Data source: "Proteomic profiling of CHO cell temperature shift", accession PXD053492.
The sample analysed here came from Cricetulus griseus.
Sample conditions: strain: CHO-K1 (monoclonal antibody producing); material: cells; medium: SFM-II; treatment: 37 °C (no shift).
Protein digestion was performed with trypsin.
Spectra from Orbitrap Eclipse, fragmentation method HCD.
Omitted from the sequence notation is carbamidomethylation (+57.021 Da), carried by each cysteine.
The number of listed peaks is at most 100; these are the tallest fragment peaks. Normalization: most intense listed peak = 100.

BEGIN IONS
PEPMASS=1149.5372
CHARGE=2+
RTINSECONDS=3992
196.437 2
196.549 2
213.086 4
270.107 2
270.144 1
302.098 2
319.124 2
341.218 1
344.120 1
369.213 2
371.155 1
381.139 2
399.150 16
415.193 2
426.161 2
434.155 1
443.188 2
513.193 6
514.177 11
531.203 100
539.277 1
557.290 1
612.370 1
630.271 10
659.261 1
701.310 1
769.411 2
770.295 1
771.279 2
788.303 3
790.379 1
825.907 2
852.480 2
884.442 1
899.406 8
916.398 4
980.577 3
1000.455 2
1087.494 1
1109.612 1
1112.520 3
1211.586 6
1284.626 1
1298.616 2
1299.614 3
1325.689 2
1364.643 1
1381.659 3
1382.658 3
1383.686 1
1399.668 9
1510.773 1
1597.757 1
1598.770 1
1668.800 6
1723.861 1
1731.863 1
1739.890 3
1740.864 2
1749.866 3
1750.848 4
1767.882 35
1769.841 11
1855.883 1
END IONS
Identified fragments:
  319.12 y3 +GEN
  434.16 y4 +D
  531.20 y5 +P
  630.27 y6 +V
  701.31 y7 +A
  899.41 y9 +PT
  1000.46 y10 +T
  1087.49 y11 +S
  1510.77 y15
  1855.88 y18 +SEE
  344.12 b4
  443.19 b5 +V
  659.26 b7 +SE
  788.30 b8 +E
  916.40 b9 +K
  1112.52 b11 +PV
  1211.59 b12 +V
  1298.62 b13 +S
  1399.67 b14 +T
  1597.76 b16 +PT
  1668.80 b17 +A
  1767.88 b18 +V
  884.44 b18++
  302.10 y3-NH3
  514.18 y5-NH3
  426.16 b5-NH3
  513.19 b6-NH3
  770.30 b8-H2O
  771.28 b8-NH3
  1381.66 b14-H2O
  790.38 b16-H2O++
  825.91 b17-H2O++
  1749.87 b18-H2O
  1750.85 b18-NH3
  415.19 a5
  213.09 int PD
  270.11 int PDG
  270.14 int PTA
  369.21 int PTAV
  399.15 int PDGE
  1299.61 b13 isotope
  1382.66 b14-H2O isotope
  1598.77 b16 isotope
Call: GGDNVSEEKPVVSTPTAVPDGEN (0.99)
Modified residues: none
Elemental formula: C95H152N26O40
Theoretical neutral mass: 2297.0659 Da
Error: -2.6 ppm
Bonds covered: 14 of 22
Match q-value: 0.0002
From protein: Thioredoxin-related transmembrane protein 2 (Tmx2, G3HRH4)
Organism: Cricetulus griseus